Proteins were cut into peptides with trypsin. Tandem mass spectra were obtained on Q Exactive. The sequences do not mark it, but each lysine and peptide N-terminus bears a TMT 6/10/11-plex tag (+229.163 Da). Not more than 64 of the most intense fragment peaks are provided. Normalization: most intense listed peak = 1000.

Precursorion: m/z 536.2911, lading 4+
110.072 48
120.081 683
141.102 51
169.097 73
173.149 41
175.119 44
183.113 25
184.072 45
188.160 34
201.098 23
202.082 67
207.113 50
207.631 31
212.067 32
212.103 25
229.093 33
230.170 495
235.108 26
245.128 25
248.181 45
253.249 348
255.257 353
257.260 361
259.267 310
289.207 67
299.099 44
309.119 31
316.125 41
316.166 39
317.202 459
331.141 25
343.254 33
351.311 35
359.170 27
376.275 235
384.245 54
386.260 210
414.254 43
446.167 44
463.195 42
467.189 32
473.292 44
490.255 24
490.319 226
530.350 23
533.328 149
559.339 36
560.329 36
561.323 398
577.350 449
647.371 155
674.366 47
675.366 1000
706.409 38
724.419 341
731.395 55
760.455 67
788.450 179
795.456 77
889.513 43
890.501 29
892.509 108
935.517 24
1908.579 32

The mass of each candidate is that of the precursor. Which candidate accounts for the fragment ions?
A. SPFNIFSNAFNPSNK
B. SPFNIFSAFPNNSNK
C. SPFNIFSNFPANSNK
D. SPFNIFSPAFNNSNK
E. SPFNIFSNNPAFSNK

E = SPFNIFSNNPAFSNK. b and y ion matches: 9 for A, 9 for B, 9 for C, 9 for D and 12 for E.

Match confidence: 99%
Interpreted peaks:
- y1, 376.275
- y2, 490.319
- y3, 577.350
- y4, 724.419
- y5, 795.456
- y6, 892.509
- b1, 317.202
- b2, 414.254
- b3, 561.323
- b4, 675.366
- b5, 788.450
- b6, 935.517
- y2-NH3, 473.292
- y3-H2O, 559.339
- y3-NH3, 560.329
- y4-H2O, 706.409
- a1, 289.207
- a2, 386.260
- a3, 533.328
- a4, 647.371
- a5, 760.455
- PA-CO internal, 141.102
- PA internal, 169.097
- SN-H2O internal, 184.072
- NN-CO internal, 201.098
- SN internal, 202.082
- FS-CO internal, 207.113
- NP internal, 212.103
- NN internal, 229.093
- FS internal, 235.108
- PF internal, 245.128
- SNN internal, 316.125
- PAF internal, 316.166
- PFN internal, 359.170
- FSNN internal, 463.195
- imm(F), 120.081
- tag ion, 230.170